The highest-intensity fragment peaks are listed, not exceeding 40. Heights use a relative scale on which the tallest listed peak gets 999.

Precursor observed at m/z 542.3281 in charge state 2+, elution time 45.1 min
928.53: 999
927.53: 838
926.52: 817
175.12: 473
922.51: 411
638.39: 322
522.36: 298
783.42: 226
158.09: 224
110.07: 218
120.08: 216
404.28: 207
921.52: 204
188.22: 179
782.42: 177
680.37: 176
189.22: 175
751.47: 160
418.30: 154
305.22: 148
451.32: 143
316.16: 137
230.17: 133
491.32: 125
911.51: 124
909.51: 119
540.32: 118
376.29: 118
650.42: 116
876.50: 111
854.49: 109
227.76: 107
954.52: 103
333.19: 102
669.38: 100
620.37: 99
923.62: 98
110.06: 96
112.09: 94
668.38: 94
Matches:
* [TMTpro]-VSFLTGR, highly likely
Mods: a TMTpro tag on the N-terminus
Monoisotopic mass: 1082.6409 Da
Mass error: +0.7 ppm
Explained intensity: 29%
Backbone bonds with an ion: 5 of 6
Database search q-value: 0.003
Precursor neutral mass: 1082.642 Da
Stretches of unproven order: T5-G6
Fragment annotation: imm. R-NH3 112.09, imm. F 120.08, y1-NH3 158.09, y1 175.12, intact tag 305.22, y3-NH3 316.16, y3 333.19, a1 376.29, b1 404.28, b2 491.32, b3-H2O 620.37, b3 638.39, y6 680.37, b4 751.47

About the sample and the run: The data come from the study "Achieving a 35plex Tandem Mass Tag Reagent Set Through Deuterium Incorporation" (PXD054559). The biological source of the sample is Homo sapiens. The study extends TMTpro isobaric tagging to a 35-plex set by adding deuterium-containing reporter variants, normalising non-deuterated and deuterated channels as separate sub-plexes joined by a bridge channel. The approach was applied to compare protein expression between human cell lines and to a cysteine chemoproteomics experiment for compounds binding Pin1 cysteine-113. Digestion protease: trypsin. Dissociation method: HCD.